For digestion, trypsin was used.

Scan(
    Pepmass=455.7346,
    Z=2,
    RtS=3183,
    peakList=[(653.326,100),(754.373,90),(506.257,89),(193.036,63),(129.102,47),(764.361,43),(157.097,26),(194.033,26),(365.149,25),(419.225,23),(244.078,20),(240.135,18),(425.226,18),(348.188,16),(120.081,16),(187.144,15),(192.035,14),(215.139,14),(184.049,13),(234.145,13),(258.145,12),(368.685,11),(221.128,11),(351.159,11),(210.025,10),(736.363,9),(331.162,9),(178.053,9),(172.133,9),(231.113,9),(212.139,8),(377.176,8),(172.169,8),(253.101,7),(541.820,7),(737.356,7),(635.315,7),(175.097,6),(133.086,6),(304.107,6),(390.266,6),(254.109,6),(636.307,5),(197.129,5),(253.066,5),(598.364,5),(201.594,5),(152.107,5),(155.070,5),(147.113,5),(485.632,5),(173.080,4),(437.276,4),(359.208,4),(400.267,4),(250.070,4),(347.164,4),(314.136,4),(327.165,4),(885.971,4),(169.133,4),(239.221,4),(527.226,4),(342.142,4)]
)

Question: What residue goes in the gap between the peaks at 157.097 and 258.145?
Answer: The residue mass of threonine (T) is 101.048, which matches the gap of 101.048.

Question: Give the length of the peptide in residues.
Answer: 8 amino acid residues.

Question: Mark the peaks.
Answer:
immonium F 120.081
a1 129.102
y1 147.113
b1 157.097
y2 234.145
b2-H2O 240.135
b2 258.145
y6 2+ 327.165
y3-NH3 331.162
y3 348.188
y7-H2O 2+ 368.685
y4 419.225
y5 506.257
y6-H2O 635.315
y6 653.326
y7-H2O 736.363
y7 754.373
b7 764.361

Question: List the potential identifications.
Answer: [Carbamyl]-LTFSANSK (0.85); else something unlisted (0.15)

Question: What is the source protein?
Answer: Conserved domain protein (cbdbA1368, A0A916NZY3), residues 386 to 393.

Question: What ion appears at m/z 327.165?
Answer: m/z 327.165: y6 2+, the last 6 residues (FSANSK), charge 2+.

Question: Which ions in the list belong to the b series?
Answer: b1, b2 and b7.